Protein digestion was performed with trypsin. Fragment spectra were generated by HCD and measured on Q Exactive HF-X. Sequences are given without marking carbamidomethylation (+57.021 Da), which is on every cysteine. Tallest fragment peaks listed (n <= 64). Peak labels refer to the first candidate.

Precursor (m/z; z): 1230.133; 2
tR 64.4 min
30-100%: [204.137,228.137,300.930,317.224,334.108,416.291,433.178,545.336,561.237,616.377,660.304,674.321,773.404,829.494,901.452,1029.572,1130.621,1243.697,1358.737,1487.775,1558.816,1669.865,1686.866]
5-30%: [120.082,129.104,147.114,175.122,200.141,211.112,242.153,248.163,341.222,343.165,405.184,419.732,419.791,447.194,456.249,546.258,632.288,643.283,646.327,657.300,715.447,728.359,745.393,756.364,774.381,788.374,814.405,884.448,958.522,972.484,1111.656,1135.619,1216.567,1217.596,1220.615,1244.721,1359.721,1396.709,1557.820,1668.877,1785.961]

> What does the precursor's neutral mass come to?
The neutral mass is 2458.251 Da, from (m/z − 1.00728) × 2.

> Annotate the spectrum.
129.104	y1-H2O
147.114	y1
200.141	a2
204.137	y2
211.112	b2-NH3
228.137	b2
317.224	y3
334.108	int. DW[Dioxidation]
341.222	b3
343.165	int. NID
416.291	y4
433.178	int. DW[Dioxidation]V
447.194	int. IDW[Dioxidation]
456.249	b4
545.336	y5
546.258	int. IDW[Dioxidation]V
561.237	int. NIDW[Dioxidation]
616.377	y6
646.327	a5
657.300	b5-NH3
674.321	b5
715.447	y7
745.393	a6
756.364	b6-NH3
773.404	b6
829.494	y8
901.452	b7
958.522	y9
972.484	b8
1029.572	y10
1130.621	y11
1216.567	b10
1243.697	y12
1358.737	y13
1487.775	y14
1558.816	y15
1668.877	y16-H2O
1669.865	y16-NH3
1686.866	y16
1785.961	y17

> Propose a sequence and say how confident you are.
INIDW[Dioxidation]VQAEDITAENVAEVLGK 90%

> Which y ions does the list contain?
y1, y2, y3, y4, y5, y6, y7, y8, y9, y10, y11, y12, y13, y14, y15, y16 and y17.

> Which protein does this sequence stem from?
CTP synthase (pyrG, A0A1D2JY35, Brochothrix thermosphacta), residues 324 to 345.

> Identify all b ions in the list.
b2, b3, b4, b5, b6, b7, b8 and b10.

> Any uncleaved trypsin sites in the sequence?
The peptide contains none.